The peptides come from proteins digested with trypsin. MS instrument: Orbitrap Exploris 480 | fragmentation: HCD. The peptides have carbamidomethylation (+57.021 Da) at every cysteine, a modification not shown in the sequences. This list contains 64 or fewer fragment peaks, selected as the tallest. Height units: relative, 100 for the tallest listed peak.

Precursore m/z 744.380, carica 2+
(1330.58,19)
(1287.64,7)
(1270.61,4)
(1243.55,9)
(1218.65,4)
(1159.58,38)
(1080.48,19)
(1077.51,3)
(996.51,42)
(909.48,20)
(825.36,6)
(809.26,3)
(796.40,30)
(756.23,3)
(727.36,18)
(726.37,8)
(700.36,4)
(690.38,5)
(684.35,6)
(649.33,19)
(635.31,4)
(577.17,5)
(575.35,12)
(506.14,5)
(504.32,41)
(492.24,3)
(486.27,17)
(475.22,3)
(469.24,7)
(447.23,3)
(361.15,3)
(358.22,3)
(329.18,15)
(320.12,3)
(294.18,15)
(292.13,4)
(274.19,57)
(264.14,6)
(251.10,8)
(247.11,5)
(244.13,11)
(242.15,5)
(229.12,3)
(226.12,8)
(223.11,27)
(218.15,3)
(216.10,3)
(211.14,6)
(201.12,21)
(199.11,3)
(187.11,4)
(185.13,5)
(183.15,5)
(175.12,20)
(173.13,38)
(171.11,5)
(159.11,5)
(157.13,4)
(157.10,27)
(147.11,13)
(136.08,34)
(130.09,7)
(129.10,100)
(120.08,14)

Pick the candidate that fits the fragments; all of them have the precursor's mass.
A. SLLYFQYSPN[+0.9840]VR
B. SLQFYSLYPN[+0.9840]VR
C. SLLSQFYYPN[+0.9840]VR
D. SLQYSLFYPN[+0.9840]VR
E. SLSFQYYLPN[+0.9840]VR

Pick D, SLQYSLFYPN[+0.9840]VR. Count the b and y ions that match: 5 for A, 8 for B, 6 for C, 12 for D and 5 for E.

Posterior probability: 99%
Identified fragments: 120.08 = Imm-F | 136.08 = Imm-Y | 173.13 = a2 | 175.12 = y1 | 201.12 = b2 | 223.11 = internal YS-28 | 242.15 = internal LQ | 251.10 = internal YS | 264.14 = internal QY-28 | 274.19 = y2 | 292.13 = internal QY | 329.18 = b3 | 469.24 = y4-17 | 475.22 = b4-17 | 486.27 = y4 | 492.24 = b4 | 635.31 = y10-18^2 | 649.33 = y5 | 796.40 = y6 | 909.48 = y7 | 996.51 = y8 | 1159.58 = y9 | 1270.61 = y10-17 | 1287.64 = y10